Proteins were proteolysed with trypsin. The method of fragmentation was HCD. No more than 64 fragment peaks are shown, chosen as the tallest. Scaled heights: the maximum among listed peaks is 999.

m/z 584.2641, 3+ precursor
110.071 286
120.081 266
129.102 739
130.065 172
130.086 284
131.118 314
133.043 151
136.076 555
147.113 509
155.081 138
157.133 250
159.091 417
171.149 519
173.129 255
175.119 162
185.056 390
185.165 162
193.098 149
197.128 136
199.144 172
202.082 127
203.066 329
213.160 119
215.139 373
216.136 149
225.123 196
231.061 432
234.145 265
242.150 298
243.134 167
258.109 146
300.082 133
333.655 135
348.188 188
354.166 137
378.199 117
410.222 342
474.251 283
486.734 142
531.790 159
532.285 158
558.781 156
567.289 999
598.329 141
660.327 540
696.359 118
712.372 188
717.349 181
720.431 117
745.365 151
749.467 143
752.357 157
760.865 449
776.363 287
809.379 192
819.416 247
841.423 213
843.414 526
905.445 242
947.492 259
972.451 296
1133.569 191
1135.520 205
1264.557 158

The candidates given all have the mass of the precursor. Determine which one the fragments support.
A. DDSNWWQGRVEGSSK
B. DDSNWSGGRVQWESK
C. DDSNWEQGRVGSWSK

Option A. The b and y ions that match come to 12 for A, 8 for B and 9 for C.

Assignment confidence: near certain, 99%
Ion assignments: y1-18 = 129.102 | y1-17 = 130.086 | y1 = 147.113 | immonium W = 159.091 | internal-SN = 202.082 | a2 = 203.066 | y2-18 = 216.136 | b2 = 231.061 | y2 = 234.145 | b3-18 = 300.082 | y4 = 378.199 | y8^2 = 410.222 | y9^2 = 474.251 | y10-17^2 = 558.781 | y10^2 = 567.289 | y11^2 = 660.327 | y12^2 = 717.349 | y13-17^2 = 752.357 | y13^2 = 760.865 | y14-18^2 = 809.379 | y9 = 947.492 | y10 = 1133.569